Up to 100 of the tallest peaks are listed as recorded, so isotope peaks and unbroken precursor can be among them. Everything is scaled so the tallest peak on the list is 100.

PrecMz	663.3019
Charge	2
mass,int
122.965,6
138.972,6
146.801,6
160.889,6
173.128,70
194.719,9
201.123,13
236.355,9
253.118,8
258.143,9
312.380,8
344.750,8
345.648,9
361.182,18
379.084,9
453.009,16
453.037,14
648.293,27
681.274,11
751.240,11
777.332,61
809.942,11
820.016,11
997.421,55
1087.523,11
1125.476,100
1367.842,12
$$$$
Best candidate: SIGAGYEATDGER
Reliability: near certain, 99%
Not ruled out: none
Modifications: none | Chemical formula: C54H84N16O23 | Calculated monoisotopic mass: 1324.5895 Da | Backbone bonds with an ion: 6 of 12 | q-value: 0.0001 | Neutral mass: 1324.589 Da | Order taken from the database: S1-I2, G5-Y6, A8-D10, G11-R13
Peak assignments:
m/z 173.13: a2
m/z 201.12: b2
m/z 258.14: b3
m/z 361.18: y3
m/z 648.29: y6
m/z 777.33: y7
m/z 997.42: y9
m/z 1125.48: y11

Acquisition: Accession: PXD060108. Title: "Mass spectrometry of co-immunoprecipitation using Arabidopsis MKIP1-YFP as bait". The biological source of the sample is Arabidopsis thaliana. Soluble leaf proteins immunoprecipitated with anti-YFP µMACS beads; TCA precipitation, microwave trypsin digestion, optional Phoenix cleanup; nanoAcquity C18 90-min gradient, Q Exactive DDA top12 HCD; MaxQuant. Sample details: strain: Col-0; extract: anti-YFP co-immunoprecipitate. Digestion of the proteins employed trypsin. For these measurements the instrument was Q Exactive. Where isotope peaks gave a fragment's charge, it was converted to its singly charged m/z.